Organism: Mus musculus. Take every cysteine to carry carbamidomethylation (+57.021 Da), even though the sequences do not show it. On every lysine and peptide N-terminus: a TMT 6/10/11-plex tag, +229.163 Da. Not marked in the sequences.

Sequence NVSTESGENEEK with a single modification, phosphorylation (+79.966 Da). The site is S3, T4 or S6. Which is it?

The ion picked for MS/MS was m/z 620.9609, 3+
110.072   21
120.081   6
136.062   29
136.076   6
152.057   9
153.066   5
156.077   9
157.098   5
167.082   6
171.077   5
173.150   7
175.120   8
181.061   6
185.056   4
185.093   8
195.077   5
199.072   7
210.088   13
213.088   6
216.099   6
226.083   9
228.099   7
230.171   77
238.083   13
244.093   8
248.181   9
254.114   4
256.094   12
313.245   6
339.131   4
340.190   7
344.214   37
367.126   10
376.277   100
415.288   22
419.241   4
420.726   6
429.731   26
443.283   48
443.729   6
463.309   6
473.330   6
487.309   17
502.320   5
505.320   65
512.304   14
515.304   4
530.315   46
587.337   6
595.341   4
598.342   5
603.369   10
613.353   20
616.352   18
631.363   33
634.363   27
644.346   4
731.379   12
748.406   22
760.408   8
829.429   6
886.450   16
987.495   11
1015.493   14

With the modification at S6, the peptide reads NVSTES[Phospho]GENEEK. With the modification on S6 there is a fit to b4 at 631.363 and b5 at 760.408; with it on T4 there is not. Modification at S6 explains b3 at 530.315, b4 at 631.363 and b5 at 760.408; modification at S3 does not.

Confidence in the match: 0.99
Matched peaks: [(216.099, "int EN-CO"), (226.083, "int EN-H2O"), (230.171, "intact tag"), (244.093, "int EN"), (344.214, "b1"), (376.277, "y1"), (415.288, "a2"), (443.283, "b2"), (487.309, "y2-H2O"), (502.320, "a3"), (505.320, "y2"), (512.304, "b3-H2O"), (530.315, "b3"), (603.369, "a4"), (613.353, "b4-H2O"), (616.352, "y3-H2O"), (631.363, "b4"), (634.363, "y3"), (731.379, "y4-NH3"), (748.406, "y4"), (760.408, "b5"), (829.429, "b6-H3PO4"), (886.450, "b7-H3PO4"), (1015.493, "b8-H3PO4")]